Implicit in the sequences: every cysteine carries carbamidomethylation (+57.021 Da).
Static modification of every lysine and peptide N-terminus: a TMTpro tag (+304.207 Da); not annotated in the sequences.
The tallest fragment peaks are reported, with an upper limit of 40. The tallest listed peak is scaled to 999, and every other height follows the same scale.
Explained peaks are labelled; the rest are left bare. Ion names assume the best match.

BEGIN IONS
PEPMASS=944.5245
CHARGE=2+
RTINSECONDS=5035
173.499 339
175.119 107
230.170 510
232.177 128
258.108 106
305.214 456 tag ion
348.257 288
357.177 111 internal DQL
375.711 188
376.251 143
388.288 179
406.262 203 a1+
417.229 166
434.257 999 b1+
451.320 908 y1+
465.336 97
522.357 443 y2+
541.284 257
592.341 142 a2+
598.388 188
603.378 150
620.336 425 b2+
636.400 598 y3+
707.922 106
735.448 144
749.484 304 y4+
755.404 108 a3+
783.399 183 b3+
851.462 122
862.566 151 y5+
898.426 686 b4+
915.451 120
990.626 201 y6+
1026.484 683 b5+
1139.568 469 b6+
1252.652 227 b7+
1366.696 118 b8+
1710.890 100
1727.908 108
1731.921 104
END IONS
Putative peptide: EWYDQLLNAK (99%)
Modifications: only the fixed ones
Calculated mass: 1887.0387 Da
Precursor mass error: -2.3 ppm
Cleavages seen: 9 of 9
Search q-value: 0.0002
Neutral mass: 1887.034 Da
Order not fixed by the main ion series: none

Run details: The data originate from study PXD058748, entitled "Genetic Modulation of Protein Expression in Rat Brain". This sample is of Rattus norvegicus origin. Sample conditions: material: whole brain. Digestion: trypsin. Instrument: Orbitrap Fusion, HCD.